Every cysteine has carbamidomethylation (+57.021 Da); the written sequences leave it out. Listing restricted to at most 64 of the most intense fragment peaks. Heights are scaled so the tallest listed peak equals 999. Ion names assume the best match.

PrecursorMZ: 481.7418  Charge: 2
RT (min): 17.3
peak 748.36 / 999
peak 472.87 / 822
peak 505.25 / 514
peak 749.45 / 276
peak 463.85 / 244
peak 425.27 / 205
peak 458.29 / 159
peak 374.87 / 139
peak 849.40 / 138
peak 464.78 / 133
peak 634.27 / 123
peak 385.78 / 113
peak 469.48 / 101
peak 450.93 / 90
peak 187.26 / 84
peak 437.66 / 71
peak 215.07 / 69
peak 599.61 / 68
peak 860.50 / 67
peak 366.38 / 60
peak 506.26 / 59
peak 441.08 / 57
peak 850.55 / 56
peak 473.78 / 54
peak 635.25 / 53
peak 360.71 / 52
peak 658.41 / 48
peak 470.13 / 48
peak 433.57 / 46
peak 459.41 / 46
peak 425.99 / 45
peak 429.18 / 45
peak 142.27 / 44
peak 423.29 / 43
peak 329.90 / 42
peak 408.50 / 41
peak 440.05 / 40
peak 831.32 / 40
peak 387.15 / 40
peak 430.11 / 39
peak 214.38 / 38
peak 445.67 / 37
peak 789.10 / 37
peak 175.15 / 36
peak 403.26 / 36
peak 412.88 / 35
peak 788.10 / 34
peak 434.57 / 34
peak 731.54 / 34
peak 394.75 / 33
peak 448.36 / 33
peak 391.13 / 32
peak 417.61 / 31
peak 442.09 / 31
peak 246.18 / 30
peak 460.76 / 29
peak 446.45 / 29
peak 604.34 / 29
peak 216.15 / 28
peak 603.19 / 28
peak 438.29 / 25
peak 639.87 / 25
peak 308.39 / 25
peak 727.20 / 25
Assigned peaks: 175.15 (y1+), 448.36 (y3+), 505.25 (y4+), 634.27 (y5+), 748.36 (y6+), 374.87 (y6++), 849.40 (y7+), 425.27 (y7++), 215.07 (b2+), 458.29 (b4+), 831.32 (y7-H2O+), 187.26 (a2+), 472.87 (p-H2O++), 459.41 (b4+ 13C), 506.26 (y4+ 13C), 635.25 (y5+ 13C), 749.45 (y6+ 13C), 850.55 (y7+ 13C)
Possible sequences:
1. ITNEGCLR | near certain
Modified residues: only the fixed ones; Elemental formula: C38H67N13O14S; Precursor mass error: +4.1 ppm; Intensity explained: 62%; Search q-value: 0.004; Protein match: Uncharacterized protein (Tb10.61.0540, Q387T8); Position in protein: 53-60; Taxon: Trypanosoma brucei; Order not fixed by the main ion series: C6-L7

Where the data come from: organism=Trypanosoma brucei. Digested with trypsin. The fragmentation method was CID, and the measurements were made on LTQ Orbitrap. Low-resolution MS/MS; allow 0.5 m/z on fragment masses.